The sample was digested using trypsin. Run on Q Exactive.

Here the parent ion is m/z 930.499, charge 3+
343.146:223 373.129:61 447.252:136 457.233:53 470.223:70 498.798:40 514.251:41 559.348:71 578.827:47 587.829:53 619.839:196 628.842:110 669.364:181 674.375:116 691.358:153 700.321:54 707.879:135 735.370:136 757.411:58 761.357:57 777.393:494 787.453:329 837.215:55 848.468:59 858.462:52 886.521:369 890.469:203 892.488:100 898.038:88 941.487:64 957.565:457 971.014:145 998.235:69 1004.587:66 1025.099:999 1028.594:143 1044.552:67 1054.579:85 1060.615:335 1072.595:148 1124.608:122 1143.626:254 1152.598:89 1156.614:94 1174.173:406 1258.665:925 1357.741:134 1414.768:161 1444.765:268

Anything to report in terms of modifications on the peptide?
Nope.

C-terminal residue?
The residue is lysine (K).

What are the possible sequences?
IVTDEKATTLTTASVDDAAVIDDLIAK
Match probability: 99%
Other contenders: none close

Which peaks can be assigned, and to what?
559.35 = y5 | 674.38 = y6 | 787.45 = y7 | 886.52 = y8 | 957.57 = y9 | 1028.59 = y10 | 1143.63 = y11 | 1258.67 = y12 | 1357.74 = y13 | 1444.77 = y14 | 757.41 = b7 | 858.46 = b8 | 1072.60 = b10 | 941.49 = b9-H2O | 1054.58 = b10-H2O | 1156.61 = b11-NH3 | 628.84 = b12-H2O 2+ | 1414.77 = b14-H2O | 707.88 = b14-H2O 2+ | 457.23 = int. IDDL